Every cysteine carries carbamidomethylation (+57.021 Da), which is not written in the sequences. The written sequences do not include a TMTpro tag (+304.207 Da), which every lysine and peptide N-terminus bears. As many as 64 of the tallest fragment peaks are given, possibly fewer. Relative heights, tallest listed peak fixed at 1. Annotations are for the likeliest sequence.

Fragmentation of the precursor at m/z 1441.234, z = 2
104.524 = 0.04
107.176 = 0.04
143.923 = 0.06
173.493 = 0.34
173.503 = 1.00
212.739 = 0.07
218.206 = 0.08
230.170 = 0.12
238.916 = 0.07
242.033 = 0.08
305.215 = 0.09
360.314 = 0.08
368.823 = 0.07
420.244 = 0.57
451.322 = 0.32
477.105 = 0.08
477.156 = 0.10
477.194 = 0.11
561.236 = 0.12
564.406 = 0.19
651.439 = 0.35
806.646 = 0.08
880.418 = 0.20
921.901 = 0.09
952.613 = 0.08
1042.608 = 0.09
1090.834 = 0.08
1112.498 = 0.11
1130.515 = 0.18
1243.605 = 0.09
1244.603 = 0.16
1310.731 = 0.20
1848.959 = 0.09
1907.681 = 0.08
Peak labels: 451.32 y1 +K; 564.41 y2 +I; 651.44 y3 +S; 1042.61 y6 +YEV; 1310.73 y9 +PGN; 420.24 b1 +N[Deamidated]; 880.42 b6; 1130.52 b8 +SY; 1243.61 b9 +I; 1112.50 b8-H2O; 561.24 internal-PGNYE; 305.22 cleaved tag
Plausible peptides:
1. N[Deamidated]GSCGVSYIAQEPGNYEVSIK - good
Modifications: deamidation on N1
Elemental formula: C113[13C]14H199N27[15N]4O42S
Monoisotopic mass: 2880.4461 Da
Explained intensity: 46%
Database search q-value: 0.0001
Species: Mus musculus
Precursor neutral mass: 2880.453 Da

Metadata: The sample derives from Mus musculus. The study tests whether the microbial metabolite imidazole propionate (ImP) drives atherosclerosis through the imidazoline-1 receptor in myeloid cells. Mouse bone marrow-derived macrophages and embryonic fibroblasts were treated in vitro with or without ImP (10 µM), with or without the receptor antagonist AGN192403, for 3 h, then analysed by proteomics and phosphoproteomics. Proteolytic enzyme: trypsin. Spectra were acquired by HCD fragmentation; the instrument was Orbitrap Fusion.